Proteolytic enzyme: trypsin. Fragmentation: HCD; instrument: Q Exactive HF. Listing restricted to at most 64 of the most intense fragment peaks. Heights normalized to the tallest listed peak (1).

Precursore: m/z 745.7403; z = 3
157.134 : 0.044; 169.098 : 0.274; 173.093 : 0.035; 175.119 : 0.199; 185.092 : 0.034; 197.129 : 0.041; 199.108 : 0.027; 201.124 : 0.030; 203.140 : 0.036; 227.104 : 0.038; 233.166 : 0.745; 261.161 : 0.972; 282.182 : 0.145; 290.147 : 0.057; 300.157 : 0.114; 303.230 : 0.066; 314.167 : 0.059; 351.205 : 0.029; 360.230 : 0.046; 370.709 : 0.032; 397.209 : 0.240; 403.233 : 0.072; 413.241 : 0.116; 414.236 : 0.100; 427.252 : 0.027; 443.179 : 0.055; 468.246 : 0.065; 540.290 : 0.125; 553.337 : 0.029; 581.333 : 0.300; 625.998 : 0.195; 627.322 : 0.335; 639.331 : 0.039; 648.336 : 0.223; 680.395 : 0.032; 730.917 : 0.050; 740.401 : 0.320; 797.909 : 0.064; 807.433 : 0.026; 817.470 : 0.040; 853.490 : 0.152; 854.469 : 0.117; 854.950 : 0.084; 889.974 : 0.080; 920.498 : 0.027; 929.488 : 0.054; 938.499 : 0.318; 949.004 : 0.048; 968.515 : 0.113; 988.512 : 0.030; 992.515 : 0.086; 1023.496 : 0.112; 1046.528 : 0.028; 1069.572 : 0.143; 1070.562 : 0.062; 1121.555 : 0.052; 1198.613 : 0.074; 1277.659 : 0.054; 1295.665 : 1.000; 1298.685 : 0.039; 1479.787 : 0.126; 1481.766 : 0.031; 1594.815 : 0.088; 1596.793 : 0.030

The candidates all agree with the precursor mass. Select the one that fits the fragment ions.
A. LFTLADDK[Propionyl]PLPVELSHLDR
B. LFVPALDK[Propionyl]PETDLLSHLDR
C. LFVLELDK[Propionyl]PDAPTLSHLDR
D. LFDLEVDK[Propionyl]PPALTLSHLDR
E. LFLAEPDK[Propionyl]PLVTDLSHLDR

Answer: B
For the b and y ions, the match counts are 10 for A, 22 for B, 11 for C, 9 for D and 9 for E.

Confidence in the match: fairly confident, 90%
Matched peaks: 169.098 (PA internal) | 175.119 (y1) | 197.129 (VP internal) | 199.108 (PE-CO internal) | 201.124 (LS internal) | 227.104 (PE internal) | 233.166 (a2) | 261.161 (b2) | 282.182 (K[Propionyl]P internal) | 290.147 (y2) | 300.157 (DK[Propionyl] internal) | 314.167 (y5^2+) | 360.230 (b3) | 370.709 (y6^2+) | 397.209 (DK[Propionyl]P internal) | 403.233 (y3) | 413.241 (LDK[Propionyl] internal) | 427.252 (y7^2+) | 443.179 (PETD internal) | 540.290 (y4) | 581.333 (PALDK[Propionyl] internal) | 625.998 (y16^3+) | 627.322 (y5) | 639.331 (y11-H2O^2+) | 648.336 (y11^2+) | 740.401 (y6) | 797.909 (y13^2+) | 853.490 (y7) | 889.974 (y15^2+) | 929.488 (y16-H2O^2+) | 938.499 (y16^2+) | 968.515 (y8) | 1069.572 (y9) | 1198.613 (y10) | 1277.659 (y11-H2O) | 1295.665 (y11) | 1479.787 (y12) | 1594.815 (y13)